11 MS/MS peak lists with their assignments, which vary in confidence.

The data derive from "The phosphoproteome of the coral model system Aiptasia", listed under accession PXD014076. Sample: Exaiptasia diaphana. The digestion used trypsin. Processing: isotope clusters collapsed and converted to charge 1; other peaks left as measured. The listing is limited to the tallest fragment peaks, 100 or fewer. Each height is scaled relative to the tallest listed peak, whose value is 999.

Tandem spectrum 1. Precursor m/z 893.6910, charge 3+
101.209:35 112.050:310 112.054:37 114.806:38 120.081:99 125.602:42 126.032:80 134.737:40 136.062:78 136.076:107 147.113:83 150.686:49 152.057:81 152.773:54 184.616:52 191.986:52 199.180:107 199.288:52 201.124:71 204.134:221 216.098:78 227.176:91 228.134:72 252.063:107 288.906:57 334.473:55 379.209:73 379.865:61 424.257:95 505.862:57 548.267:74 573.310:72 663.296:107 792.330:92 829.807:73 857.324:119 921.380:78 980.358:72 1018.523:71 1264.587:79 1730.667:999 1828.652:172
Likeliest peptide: LLSQMFMPDQNGS[+79.9663]DNEEDSQEGK
Conf.: good, 90%
Precursor error: -0.1 ppm; Share of listed intensity explained: 54%; Bonds covered: 9 of 22; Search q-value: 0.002; Species: Exaiptasia diaphana; Neutral mass: 2678.051 Da
Peak annotations: [(120.081, "imm. F"), (147.113, "y(1)"), (199.180, "a(2)"), (201.124, "internal LS"), (204.134, "y(2)"), (216.098, "internal SQ"), (227.176, "b(2)"), (424.257, "b(4)-H2O"), (548.267, "y(5)"), (573.310, "b(5)"), (663.296, "y(6)"), (921.380, "y(8)"), (980.358, "y(17) 2+"), (1730.667, "y(16)-H3PO4"), (1828.652, "y(16)")]

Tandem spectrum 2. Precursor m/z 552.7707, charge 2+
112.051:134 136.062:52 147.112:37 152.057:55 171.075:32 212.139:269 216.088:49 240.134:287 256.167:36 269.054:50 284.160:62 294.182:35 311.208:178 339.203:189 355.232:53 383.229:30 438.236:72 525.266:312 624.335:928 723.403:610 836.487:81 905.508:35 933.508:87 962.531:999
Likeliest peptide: TS[+79.9663]LVVSGSFK
Conf.: fair, 65%
Close rivals: T[+79.9663]SLVVSGSFK (speculative, 35%)
Same sequence; the site is what is uncertain.
Species: Exaiptasia diaphana; Neutral mass: 1103.527 Da
Peak annotations, taking the likeliest candidate: [(147.112, "y(1)"), (171.075, "b(2)-H3PO4"), (269.054, "b(2)"), (284.160, "b(3)-H3PO4"), (294.182, "y(2)"), (383.229, "b(4)-H3PO4"), (438.236, "y(4)"), (525.266, "y(5)"), (624.335, "y(6)"), (723.403, "y(7)"), (836.487, "y(8)"), (905.508, "y(9)-H3PO4")]

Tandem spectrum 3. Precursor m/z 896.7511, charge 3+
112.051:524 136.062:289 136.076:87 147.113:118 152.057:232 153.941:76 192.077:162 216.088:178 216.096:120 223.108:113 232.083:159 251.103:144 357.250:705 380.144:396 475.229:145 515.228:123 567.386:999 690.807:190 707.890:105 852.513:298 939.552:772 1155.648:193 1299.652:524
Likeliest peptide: ASTFGS[+79.9663]PTSSQSSQTSQSGEVPLPLK
Conf.: speculative, 20%
Close rivals: ASTFGSPTSSQSSQTS[+79.9663]QSGEVPLPLK (speculative, 5%); ASTFGSPTSSQSSQT[+79.9663]SQSGEVPLPLK (speculative, 5%); AS[+79.9663]TFGSPTSSQSSQTSQSGEVPLPLK (speculative, 5%); other (fair, 65%)
Same sequence; the site is what is uncertain.
Neutral mass: 2687.231 Da
Peak annotations, taking the likeliest candidate: [(147.113, "y(1)"), (216.096, "internal SQ"), (357.250, "y(3)"), (567.386, "y(5)"), (852.513, "y(8)"), (939.552, "y(9)")]

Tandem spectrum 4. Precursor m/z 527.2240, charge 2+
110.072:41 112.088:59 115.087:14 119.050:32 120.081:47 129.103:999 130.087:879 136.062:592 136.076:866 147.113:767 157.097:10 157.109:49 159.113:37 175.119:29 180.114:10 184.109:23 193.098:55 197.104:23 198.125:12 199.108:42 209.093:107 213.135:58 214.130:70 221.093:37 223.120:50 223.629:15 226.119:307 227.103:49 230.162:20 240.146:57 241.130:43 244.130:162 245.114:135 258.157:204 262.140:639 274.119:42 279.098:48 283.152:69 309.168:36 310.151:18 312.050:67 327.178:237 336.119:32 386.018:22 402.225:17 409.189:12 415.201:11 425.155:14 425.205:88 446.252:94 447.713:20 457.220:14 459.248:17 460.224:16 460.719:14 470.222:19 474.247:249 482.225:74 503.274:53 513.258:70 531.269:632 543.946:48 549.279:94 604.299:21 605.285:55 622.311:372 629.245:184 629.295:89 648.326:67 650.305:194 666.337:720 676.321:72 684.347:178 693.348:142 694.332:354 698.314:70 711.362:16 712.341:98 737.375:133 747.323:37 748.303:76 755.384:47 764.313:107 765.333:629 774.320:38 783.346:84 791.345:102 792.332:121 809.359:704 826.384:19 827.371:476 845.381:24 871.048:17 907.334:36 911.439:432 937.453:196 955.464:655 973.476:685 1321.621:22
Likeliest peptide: RTS[+79.9663]FGYDK
Conf.: firm, 99%
Precursor error: +0.6 ppm; Share of listed intensity explained: 49%; Bonds covered: 6 of 7; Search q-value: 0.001; Neutral mass: 1052.433 Da
Peak annotations: [(112.088, "imm. R-NH3"), (120.081, "imm. F"), (129.103, "y(1)-H2O"), (130.087, "y(1)-NH3"), (136.076, "imm. Y"), (147.113, "y(1)"), (193.098, "internal GY-CO"), (221.093, "internal GY"), (230.162, "a(2)"), (240.146, "b(2)-H2O"), (241.130, "b(2)-NH3"), (244.130, "y(2)-H2O"), (245.114, "y(2)-NH3"), (258.157, "b(2)"), (262.140, "y(2)"), (279.098, "internal YD"), (327.178, "b(3)-H3PO4"), (336.119, "internal GYD"), (425.155, "b(3)"), (425.205, "y(3)"), (474.247, "b(4)-H3PO4"), (482.225, "y(4)"), (531.269, "b(5)-H3PO4"), (629.245, "b(5)"), (629.295, "y(5)"), (694.332, "b(6)-H3PO4"), (698.314, "y(6)-H3PO4"), (809.359, "b(7)-H3PO4"), (907.334, "b(7)")]

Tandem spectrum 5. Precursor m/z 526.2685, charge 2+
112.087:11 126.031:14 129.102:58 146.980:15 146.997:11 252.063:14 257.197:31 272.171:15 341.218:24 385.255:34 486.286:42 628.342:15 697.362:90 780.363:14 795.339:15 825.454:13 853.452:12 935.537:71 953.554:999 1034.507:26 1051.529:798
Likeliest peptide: KKS[+79.9663]QDLPR
Conf.: good, 90%
Precursor error: +0.1 ppm; Share of listed intensity explained: 45%; Bonds covered: 4 of 7; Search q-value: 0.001; Species: Exaiptasia diaphana; Neutral mass: 1050.522 Da
Peak annotations: [(112.087, "imm. R-NH3"), (257.197, "b(2)"), (272.171, "y(2)"), (385.255, "y(3)"), (628.342, "y(5)"), (697.362, "y(6)-H3PO4"), (780.363, "b(6)"), (795.339, "y(6)"), (825.454, "y(7)-H3PO4"), (1051.529, "p")]

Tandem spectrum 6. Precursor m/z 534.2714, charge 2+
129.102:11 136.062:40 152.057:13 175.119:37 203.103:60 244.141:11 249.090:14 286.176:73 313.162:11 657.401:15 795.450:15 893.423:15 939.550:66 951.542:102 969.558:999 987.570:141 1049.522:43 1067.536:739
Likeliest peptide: RSS[+79.9663]QQLLR
Conf.: good, 85%
Close rivals: other (speculative, 15%)
Precursor error: -0.2 ppm; Share of listed intensity explained: 35%; Bonds covered: 3 of 7; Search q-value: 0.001; Neutral mass: 1066.528 Da
Peak annotations: [(175.119, "y(1)"), (244.141, "b(2)"), (313.162, "b(3)-H3PO4"), (657.401, "y(5)"), (795.450, "b(7)-H3PO4"), (893.423, "b(7)"), (1067.536, "p")]

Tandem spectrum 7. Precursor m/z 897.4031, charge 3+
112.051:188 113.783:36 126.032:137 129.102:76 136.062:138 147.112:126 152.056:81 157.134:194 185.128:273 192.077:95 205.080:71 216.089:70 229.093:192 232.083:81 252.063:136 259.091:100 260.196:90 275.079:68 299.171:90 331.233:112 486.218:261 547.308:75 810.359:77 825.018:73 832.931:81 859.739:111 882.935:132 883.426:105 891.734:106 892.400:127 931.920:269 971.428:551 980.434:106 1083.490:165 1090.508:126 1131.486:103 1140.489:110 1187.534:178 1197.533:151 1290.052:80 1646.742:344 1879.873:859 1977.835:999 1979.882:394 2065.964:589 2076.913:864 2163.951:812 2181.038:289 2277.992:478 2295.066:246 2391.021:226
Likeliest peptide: IANNNSVDTDGLTDEFRNS[+79.9663]SEALK
Conf.: tentative, 60%
Close rivals: IANNNSVDTDGLT[+79.9663]DEFRNSSEALK (speculative, 30%); IANNNSVDTDGLTDEFRNSS[+79.9663]EALK (speculative, 5%)
Same sequence; the site is what is uncertain.
Species: Exaiptasia diaphana; Neutral mass: 2689.187 Da
Peak annotations, taking the likeliest candidate: [(129.102, "y(1)-H2O"), (147.112, "y(1)"), (157.134, "a(2)"), (185.128, "b(2)"), (229.093, "internal NN"), (260.196, "y(2)"), (299.171, "b(3)"), (331.233, "y(3)"), (547.308, "y(5)"), (891.734, "p-NH3 3+"), (931.920, "b(17) 2+"), (980.434, "b(18)-NH3 2+"), (1090.508, "y(20)-H3PO4 2+"), (1131.486, "b(21)-H3PO4 2+"), (1197.533, "b(12)-NH3"), (1646.742, "y(14)"), (1879.873, "y(17)-H3PO4"), (1977.835, "y(17)"), (2065.964, "y(19)-H3PO4"), (2076.913, "y(18)"), (2163.951, "y(19)"), (2277.992, "y(20)")]

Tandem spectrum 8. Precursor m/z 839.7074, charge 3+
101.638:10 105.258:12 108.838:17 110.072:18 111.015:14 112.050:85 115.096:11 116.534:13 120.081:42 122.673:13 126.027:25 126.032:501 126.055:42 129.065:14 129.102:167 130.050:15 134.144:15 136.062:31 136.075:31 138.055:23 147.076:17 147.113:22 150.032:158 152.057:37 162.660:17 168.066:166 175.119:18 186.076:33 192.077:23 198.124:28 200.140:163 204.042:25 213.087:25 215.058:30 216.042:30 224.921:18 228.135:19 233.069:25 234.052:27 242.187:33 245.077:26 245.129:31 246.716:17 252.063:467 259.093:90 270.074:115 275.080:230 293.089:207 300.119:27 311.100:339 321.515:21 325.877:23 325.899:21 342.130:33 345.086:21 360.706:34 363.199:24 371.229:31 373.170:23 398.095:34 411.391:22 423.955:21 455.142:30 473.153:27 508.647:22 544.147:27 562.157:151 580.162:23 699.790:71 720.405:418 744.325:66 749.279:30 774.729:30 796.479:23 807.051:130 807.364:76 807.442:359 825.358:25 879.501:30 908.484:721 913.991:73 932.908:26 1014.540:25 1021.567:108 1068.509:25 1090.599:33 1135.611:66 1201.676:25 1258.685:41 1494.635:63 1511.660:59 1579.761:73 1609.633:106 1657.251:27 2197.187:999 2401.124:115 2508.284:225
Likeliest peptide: KS[+79.9663]SWQKSSSS[+79.9663]ENLTSPFLSTR
Conf.: speculative, 20%
Close rivals: KS[+79.9663]S[+79.9663]WQKSSSSENLTSPFLSTR (speculative, 10%); KS[+79.9663]SWQKSS[+79.9663]SSENLTSPFLSTR (speculative, 10%); KS[+79.9663]SWQKSSS[+79.9663]SENLTSPFLSTR (speculative, 10%); other (tentative, 50%)
Same sequence; the site is what is uncertain.
Neutral mass: 2516.100 Da
Peak annotations, taking the likeliest candidate: [(120.081, "imm. F"), (175.119, "y(1)"), (198.124, "b(2)-H3PO4"), (360.706, "y(6) 2+"), (363.199, "y(3)"), (699.790, "b(12)-H3PO4 2+"), (720.405, "y(6)"), (807.051, "p-H3PO4 3+"), (807.442, "y(7)"), (825.358, "b(6)"), (908.484, "y(8)"), (1021.567, "y(9)"), (1135.611, "y(10)"), (1511.660, "b(13)-H3PO4"), (1609.633, "b(13)")]

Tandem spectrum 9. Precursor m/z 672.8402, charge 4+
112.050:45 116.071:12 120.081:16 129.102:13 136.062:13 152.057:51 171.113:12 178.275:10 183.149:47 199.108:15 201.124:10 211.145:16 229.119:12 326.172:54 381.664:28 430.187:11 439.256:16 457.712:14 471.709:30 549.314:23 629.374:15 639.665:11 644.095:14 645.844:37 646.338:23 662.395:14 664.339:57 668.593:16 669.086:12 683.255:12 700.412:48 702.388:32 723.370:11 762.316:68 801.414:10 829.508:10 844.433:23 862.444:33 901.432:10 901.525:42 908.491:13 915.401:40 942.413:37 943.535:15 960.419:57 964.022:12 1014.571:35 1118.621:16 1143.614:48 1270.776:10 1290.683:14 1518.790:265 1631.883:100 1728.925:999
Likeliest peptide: KHS[+79.9663]ITDPTPIDLFEADKANNIIR
Conf.: fair, 75%
Close rivals: KHSIT[+79.9663]DPTPIDLFEADKANNIIR (speculative, 25%)
Same sequence; the site is what is uncertain.
Species: Exaiptasia diaphana; Neutral mass: 2687.332 Da
Peak annotations, taking the likeliest candidate: [(120.081, "imm. F"), (171.113, "internal PT-CO"), (183.149, "internal PI-CO"), (199.108, "internal PT"), (201.124, "internal ID-CO"), (211.145, "internal PI"), (229.119, "internal ID"), (326.172, "internal PID"), (381.664, "b(6) 2+"), (430.187, "b(7) 2+"), (439.256, "internal PIDL"), (471.709, "b(8)-H2O 2+"), (549.314, "b(5)-H3PO4"), (629.374, "y(5)"), (645.844, "y(11) 2+"), (664.339, "b(6)-H3PO4"), (700.412, "y(6)"), (702.388, "y(12) 2+"), (762.316, "b(6)"), (862.444, "b(8)-H3PO4"), (942.413, "b(8)-H2O"), (943.535, "y(8)"), (960.419, "b(8)"), (964.022, "y(17) 2+"), (1014.571, "y(9)"), (1143.614, "y(10)"), (1290.683, "y(11)"), (1518.790, "y(13)"), (1631.883, "y(14)"), (1728.925, "y(15)")]

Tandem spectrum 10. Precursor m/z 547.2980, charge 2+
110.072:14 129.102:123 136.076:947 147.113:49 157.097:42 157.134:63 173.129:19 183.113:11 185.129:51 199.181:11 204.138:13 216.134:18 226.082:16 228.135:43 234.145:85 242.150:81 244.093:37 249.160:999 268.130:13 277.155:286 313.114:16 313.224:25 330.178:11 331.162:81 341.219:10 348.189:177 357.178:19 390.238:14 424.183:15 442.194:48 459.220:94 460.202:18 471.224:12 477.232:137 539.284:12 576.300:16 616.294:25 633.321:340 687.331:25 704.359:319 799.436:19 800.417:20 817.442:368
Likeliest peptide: YLLELNNSK
Conf.: fair, 75%
Close rivals: other (speculative, 25%)
Neutral mass: 1092.581 Da
Peak annotations: [(129.102, "y(1)-H2O"), (136.076, "imm. Y"), (147.113, "y(1)"), (216.134, "y(2)-H2O"), (228.135, "internal LN"), (234.145, "y(2)"), (249.160, "a(2)"), (277.155, "b(2)"), (330.178, "y(3)-H2O"), (331.162, "y(3)-NH3"), (348.189, "y(3)"), (357.178, "internal ELN"), (390.238, "b(3)"), (687.331, "y(6)-NH3"), (704.359, "y(6)"), (799.436, "y(7)-H2O"), (800.417, "y(7)-NH3"), (817.442, "y(7)")]

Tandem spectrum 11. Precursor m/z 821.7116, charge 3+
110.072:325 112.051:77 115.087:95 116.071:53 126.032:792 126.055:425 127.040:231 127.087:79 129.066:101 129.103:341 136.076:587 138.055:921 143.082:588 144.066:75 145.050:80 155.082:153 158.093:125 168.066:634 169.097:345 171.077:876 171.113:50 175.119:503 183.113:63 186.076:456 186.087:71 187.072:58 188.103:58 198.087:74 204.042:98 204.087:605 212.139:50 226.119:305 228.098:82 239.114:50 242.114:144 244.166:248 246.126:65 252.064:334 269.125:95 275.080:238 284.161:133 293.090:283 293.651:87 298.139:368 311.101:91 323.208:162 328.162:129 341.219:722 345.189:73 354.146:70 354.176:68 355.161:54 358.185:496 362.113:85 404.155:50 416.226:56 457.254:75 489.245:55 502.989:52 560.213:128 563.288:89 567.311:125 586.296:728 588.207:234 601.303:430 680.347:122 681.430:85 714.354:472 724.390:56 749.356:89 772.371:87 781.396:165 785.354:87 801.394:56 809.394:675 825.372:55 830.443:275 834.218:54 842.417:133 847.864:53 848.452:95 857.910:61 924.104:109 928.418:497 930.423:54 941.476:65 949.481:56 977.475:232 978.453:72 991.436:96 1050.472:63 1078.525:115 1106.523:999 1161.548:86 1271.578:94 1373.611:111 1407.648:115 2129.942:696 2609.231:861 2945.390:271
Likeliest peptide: SNRPPQEPAEVSDQPPS[+79.9663]PEPPK
Conf.: good, 90%
Precursor error: +0.6 ppm; Share of listed intensity explained: 28%; Bonds covered: 10 of 21; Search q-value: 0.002; Species: Exaiptasia diaphana; Neutral mass: 2462.113 Da
Peak annotations: [(129.103, "y(1)-H2O"), (171.113, "y(3) 2+"), (244.166, "y(2)"), (284.161, "y(5) 2+"), (298.139, "internal EPA"), (323.208, "y(3)-H2O"), (341.219, "y(3)"), (355.161, "internal PQE"), (358.185, "b(3)"), (362.113, "internal PPS[+79.9663]"), (489.245, "b(9) 2+"), (567.311, "y(5)"), (588.207, "internal PPS[+79.9663]PE"), (680.347, "b(6)"), (781.396, "a(7)"), (809.394, "b(7)"), (830.443, "y(8)-H3PO4"), (928.418, "y(8)"), (949.481, "a(9)"), (977.475, "b(9)"), (1078.525, "a(10)"), (1106.523, "b(10)"), (1407.648, "b(13)")]